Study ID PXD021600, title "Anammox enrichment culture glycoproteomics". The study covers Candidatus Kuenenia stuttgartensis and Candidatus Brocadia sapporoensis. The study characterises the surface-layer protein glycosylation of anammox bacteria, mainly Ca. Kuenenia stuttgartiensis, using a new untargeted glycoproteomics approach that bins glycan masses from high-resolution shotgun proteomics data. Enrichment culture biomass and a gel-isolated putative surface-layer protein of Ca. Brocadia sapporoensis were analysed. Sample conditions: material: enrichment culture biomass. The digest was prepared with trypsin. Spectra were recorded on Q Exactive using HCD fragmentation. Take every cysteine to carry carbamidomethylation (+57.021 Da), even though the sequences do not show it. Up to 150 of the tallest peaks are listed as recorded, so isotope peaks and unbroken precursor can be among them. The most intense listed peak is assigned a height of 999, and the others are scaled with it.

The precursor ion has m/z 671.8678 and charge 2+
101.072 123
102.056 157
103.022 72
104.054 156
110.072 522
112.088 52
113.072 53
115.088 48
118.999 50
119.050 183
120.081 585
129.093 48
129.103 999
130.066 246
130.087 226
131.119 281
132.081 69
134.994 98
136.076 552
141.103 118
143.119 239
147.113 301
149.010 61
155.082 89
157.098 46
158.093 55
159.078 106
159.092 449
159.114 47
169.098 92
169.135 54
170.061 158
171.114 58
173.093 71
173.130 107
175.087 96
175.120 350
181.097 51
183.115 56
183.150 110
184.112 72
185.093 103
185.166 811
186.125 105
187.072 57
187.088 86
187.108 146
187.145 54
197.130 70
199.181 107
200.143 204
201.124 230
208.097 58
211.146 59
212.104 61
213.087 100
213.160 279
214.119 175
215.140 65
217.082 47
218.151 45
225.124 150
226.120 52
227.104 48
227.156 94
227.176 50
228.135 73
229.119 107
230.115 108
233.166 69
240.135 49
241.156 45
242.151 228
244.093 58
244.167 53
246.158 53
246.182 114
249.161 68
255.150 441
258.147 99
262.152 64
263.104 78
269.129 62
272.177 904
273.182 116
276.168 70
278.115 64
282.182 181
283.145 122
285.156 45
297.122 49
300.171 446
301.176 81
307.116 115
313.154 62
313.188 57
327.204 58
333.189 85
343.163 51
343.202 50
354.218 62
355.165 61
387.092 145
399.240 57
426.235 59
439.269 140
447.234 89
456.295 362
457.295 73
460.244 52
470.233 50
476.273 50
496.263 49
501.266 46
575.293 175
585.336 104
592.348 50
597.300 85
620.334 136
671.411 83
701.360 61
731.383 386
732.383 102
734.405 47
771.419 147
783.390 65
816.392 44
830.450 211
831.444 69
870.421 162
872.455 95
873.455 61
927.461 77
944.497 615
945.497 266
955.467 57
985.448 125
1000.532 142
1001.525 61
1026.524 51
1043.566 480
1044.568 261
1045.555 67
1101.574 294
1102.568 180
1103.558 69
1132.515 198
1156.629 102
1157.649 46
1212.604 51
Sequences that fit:
- WLVNVK[+27.9949]QNASR | 0.90
Molecular formula: C59H95N19O17; Monoisotopic mass: 1341.7153 Da; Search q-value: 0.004; Order taken from the database: W1-L2
Peak annotations:
y1+: 175.120
y2+: 262.152
y3+: 333.189
y4+: 447.234
y5+: 575.293
y6+: 731.383
y7+: 830.450
y8+: 944.497
y9+: 1043.566
b2+: 300.171
b3+: 399.240
y1-NH3+: 158.093
y8-NH3+: 927.461
y9-NH3+: 1026.524
b4-NH3+: 496.263
a2+: 272.177
int. VNV: 313.188
int. LVN: 327.204
immonium Q: 101.072
immonium R-NH3: 112.088
immonium W: 159.092
a2+ 13C: 273.182
b2+ 13C: 301.176
y6+ 13C: 732.383
y8+ 13C: 945.497
y9+ 13C: 1044.568